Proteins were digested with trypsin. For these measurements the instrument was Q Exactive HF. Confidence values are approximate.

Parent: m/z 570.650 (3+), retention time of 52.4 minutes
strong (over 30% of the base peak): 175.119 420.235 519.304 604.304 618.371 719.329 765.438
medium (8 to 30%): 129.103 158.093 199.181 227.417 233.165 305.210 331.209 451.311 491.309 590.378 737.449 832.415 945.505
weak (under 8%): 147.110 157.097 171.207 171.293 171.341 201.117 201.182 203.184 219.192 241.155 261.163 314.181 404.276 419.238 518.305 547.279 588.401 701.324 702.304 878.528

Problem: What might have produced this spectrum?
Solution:
* [+304.2054]-DVVFLIDGSEGVR | high

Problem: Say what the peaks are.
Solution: 129.103 (int GV-CO), 157.097 (int GV), 158.093 (y_1-NH3+), 175.119 (y_1+), 305.210 (whole tag), 314.181 (y_3-NH3+), 331.209 (y_3+), 420.235 (b_1+), 491.309 (a_2+), 519.304 (b_2+), 547.279 (y_5+), 590.378 (a_3+), 604.304 (y_6+), 618.371 (b_3+), 701.324 (y_7-H2O+), 702.304 (y_7-NH3+), 719.329 (y_7+), 737.449 (a_4+), 765.438 (b_4+), 832.415 (y_8+), 878.528 (b_5+), 945.505 (y_9+)

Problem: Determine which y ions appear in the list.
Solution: y1, y3, y5, y6, y7, y8 and y9.